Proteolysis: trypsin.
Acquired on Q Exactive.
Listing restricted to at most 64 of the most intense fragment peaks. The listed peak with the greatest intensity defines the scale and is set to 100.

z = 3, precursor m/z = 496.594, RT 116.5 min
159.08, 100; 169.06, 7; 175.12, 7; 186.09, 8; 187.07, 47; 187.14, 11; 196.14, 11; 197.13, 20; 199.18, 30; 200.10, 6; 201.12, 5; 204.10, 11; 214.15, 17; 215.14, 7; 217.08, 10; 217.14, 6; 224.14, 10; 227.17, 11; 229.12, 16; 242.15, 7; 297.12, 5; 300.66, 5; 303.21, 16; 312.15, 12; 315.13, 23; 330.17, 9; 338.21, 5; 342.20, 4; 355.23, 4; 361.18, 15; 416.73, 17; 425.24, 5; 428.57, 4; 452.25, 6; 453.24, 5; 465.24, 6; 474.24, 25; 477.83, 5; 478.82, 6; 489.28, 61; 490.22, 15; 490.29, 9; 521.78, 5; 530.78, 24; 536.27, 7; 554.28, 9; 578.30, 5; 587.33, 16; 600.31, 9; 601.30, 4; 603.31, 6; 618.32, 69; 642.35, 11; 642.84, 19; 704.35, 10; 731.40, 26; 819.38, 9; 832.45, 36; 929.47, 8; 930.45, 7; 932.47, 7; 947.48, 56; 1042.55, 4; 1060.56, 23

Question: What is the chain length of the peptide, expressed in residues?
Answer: The peptide is 13 residues long.

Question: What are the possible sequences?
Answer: DAQLLDTLEGERK
Probability: 99%

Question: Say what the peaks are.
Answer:
* 303.21 = y2+
* 489.28 = y4+
* 618.32 = y5+
* 731.40 = y6+
* 832.45 = y7+
* 416.73 = y7++
* 947.48 = y8+
* 474.24 = y8++
* 1060.56 = y9+
* 530.78 = y9++
* 587.33 = y10++
* 187.07 = b2+
* 315.13 = b3+
* 600.31 = y5-H2O+
* 300.66 = y5-H2O++
* 929.47 = y8-H2O+
* 930.45 = y8-NH3+
* 465.24 = y8-H2O++
* 1042.55 = y9-H2O+
* 521.78 = y9-H2O++
* 642.35 = y11-H2O++
* 642.84 = y11-NH3++
* 169.06 = b2-H2O+
* 297.12 = b3-H2O+
* 159.08 = a2+
* 187.14 = internal TL-CO
* 197.13 = internal TL-H2O
* 199.18 = internal LL-CO
* 200.10 = internal AQ
* 201.12 = internal LD-CO
* 214.15 = internal QL-CO
* 215.14 = internal TL
* 217.08 = internal DT
* 227.17 = internal LL
* 229.12 = internal LD
* 242.15 = internal QL
* 312.15 = internal LDT-H2O
* 330.17 = internal LDT
* 342.20 = internal LLD
* 355.23 = internal QLL

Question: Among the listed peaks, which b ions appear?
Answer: b2 and b3.

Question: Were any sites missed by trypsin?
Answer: The missed-cleavage count is 1, with no cut after R12.

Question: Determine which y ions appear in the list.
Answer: y2, y4, y5, y6, y7, y8, y9 and y10.